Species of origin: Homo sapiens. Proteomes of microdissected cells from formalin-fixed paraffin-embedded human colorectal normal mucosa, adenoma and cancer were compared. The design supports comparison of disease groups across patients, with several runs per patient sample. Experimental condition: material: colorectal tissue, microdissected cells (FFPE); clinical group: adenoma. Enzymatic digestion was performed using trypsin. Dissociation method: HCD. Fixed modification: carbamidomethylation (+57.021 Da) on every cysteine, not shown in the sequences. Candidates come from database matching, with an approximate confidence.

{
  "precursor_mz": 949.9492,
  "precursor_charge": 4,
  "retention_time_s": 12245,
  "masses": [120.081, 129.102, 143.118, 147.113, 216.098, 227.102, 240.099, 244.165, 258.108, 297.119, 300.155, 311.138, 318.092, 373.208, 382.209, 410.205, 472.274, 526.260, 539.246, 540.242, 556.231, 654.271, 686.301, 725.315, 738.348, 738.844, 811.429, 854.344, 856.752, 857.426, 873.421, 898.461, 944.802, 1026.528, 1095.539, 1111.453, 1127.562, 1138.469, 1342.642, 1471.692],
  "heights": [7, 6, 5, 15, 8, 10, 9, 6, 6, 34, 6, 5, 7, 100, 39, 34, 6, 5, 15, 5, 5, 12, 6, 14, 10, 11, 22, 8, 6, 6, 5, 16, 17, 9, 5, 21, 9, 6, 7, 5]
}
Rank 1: (pyro)-QQGLEDAEQELLSDDASSVSQIQSQTQSPQNVPEK (probable)
Modifications: cyclisation to pyroglutamate on the N-terminus; Formula: C156H250N44O66; Explained intensity: 78%; Backbone bonds with an ion: 16 of 34; Species: Homo sapiens; Residues whose order the peaks leave open: Q1-Q2, Q9-E10, L11-Q23, S24-Q25, P29-N31, P33-E34
Labelled peaks: 129.102 is y1-H2O+; 147.113 is y1+; 216.098 is internal SQ; 227.102 is internal PE; 240.099 is b2+; 258.108 is internal EQ; 297.119 is b3+; 300.155 is internal GLE; 318.092 is internal SDD; 373.208 is y3+; 382.209 is a4+; 410.205 is b4+; 472.274 is y4+; 539.246 is b5+; 654.271 is b6+; 725.315 is b7+; 811.429 is y7+; 854.344 is b8+; 898.461 is y8+; 1026.528 is y9+; 1111.453 is b10+; 1127.562 is y10+; 1342.642 is y12+